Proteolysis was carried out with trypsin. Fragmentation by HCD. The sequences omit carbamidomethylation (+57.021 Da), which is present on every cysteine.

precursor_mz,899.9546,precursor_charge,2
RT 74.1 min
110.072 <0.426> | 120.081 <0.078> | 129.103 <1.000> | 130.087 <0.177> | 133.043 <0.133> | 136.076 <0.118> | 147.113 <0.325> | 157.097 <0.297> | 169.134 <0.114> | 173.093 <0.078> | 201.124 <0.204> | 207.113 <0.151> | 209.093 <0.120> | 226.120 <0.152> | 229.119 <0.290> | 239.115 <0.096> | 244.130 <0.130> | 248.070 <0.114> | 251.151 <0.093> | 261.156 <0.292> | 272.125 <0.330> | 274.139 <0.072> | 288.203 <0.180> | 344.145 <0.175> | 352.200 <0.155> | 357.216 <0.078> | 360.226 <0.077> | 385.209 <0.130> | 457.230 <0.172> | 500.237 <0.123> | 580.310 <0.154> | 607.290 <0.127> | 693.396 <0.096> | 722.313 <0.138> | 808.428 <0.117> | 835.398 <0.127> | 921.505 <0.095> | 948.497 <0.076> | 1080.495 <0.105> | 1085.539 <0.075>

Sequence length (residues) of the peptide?
15 residues.

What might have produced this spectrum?
(+43.01)-LDIDLTHLIDSCVNK
Assignment confidence: 99%

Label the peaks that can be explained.
y1: 147.113
y2: 261.156
y3: 360.226
y5: 607.290
y6: 722.313
y7: 835.398
y9: 1085.539
b1: 157.097
b2: 272.125
b3: 385.209
b4: 500.237
y1-NH3: 130.087
a1: 129.103
a2: 244.130
a3: 357.216
int(DI-CO): 201.124
int(DI): 229.119
int(TH): 239.115
int(SC): 248.070
int(HL): 251.151
int(DID): 344.145
int(LTH): 352.200
int(DIDL): 457.230
imm(H): 110.072
imm(C(cam)): 133.043

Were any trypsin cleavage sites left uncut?
Zero missed sites.

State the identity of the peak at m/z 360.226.
The peak at m/z 360.226 belongs to y3, i.e. the last 3 residues (VNK), charge 1+.